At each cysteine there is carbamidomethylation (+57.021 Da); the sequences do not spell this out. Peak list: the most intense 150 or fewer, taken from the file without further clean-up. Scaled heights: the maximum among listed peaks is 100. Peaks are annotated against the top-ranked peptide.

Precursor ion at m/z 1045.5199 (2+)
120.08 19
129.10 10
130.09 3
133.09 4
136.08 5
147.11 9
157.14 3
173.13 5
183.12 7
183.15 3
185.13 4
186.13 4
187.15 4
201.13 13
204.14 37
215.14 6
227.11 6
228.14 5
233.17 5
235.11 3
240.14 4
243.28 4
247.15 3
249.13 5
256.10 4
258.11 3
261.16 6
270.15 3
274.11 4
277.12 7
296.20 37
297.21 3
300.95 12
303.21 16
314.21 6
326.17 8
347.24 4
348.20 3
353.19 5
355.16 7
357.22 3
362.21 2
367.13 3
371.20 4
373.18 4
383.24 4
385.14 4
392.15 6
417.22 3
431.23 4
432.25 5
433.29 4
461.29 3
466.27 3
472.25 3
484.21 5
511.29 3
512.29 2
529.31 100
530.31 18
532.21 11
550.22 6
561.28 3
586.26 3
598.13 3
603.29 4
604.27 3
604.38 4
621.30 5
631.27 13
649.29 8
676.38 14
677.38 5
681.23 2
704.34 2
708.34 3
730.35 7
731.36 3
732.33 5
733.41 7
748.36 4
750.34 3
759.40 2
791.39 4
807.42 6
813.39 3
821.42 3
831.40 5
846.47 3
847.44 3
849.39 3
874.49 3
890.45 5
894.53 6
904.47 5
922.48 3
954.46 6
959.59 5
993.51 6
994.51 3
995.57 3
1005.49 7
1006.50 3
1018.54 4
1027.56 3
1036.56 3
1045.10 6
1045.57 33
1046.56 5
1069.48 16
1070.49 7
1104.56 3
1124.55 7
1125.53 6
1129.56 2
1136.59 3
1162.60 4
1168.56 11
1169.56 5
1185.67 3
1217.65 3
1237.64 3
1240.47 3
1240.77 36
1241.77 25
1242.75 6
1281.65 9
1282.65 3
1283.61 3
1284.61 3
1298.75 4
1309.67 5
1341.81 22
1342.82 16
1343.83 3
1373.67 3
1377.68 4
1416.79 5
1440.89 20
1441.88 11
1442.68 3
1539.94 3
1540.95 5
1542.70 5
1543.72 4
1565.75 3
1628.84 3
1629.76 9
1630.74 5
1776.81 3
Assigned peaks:
| m/z | ion |
|---|---|
| 147.11 | y1 |
| 204.14 | y2 |
| 303.21 | y3 |
| 432.25 | y4 |
| 529.31 | y5 |
| 676.38 | y6 |
| 807.42 | y7 |
| 954.46 | y8 |
| 1069.48 | y9 |
| 1168.56 | y10 |
| 1281.65 | y11 |
| 1629.76 | y14 |
| 1776.81 | y15 |
| 201.13 | b2 |
| 314.21 | b3 |
| 461.29 | b4 |
| 922.48 | b8 |
| 1136.59 | b10 |
| 1283.61 | b11 |
| 129.10 | y1-H2O |
| 130.09 | y1-NH3 |
| 186.13 | y2-H2O |
| 511.29 | y5-H2O |
| 1005.49 | y9-CH4SO |
| 1104.56 | y10-CH4SO |
| 1377.68 | y12-CH4SO |
| 1565.75 | y14-CH4SO |
| 183.12 | b2-H2O |
| 296.20 | b3-H2O |
| 791.39 | b7-H2O |
| 904.47 | b8-H2O |
| 173.13 | a2 |
| 433.29 | a4 |
| 187.15 | internal TI-CO |
| 215.14 | internal TI |
| 227.11 | internal PE |
| 233.17 | internal IF-CO |
| 235.11 | internal FS |
| 261.16 | internal IF |
| 326.17 | internal PEV |
| 348.20 | internal IFS |
| 362.21 | internal TIF |
| 120.08 | immonium F |
| 297.21 | b3-H2O 13C |
| 530.31 | y5 13C |
| 677.38 | y6 13C |
| 1006.50 | y9-CH4SO 13C |
| 1070.49 | y9 13C |
| 1169.56 | y10 13C |
| 1282.65 | y11 13C |
| 1284.61 | b11 13C |
Hits:
1) VTIFSTCLVDM(ox)MFPEVGK [fairly high]
Elemental formula: C93H148N20O28S3
Calculated monoisotopic mass: 2088.9934 Da
Precursor mass error: +15.2 ppm
Backbone bonds with an ion: 14 of 17
From protein: Iron-sulfur oxidase component (lutA, A0A1D2K8Z4)
Residues: 3-20
Precursor neutral mass: 2089.025 Da
Stretches of unproven order: V1-T2, S5-C7

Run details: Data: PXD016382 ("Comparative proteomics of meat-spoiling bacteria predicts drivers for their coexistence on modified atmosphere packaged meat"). Sample conditions: material: bacterial cells; medium: meat simulation medium; time: exponential growth phase. The proteins underwent trypsin digestion. Fragmentation: HCD; instrument: Q Exactive HF-X.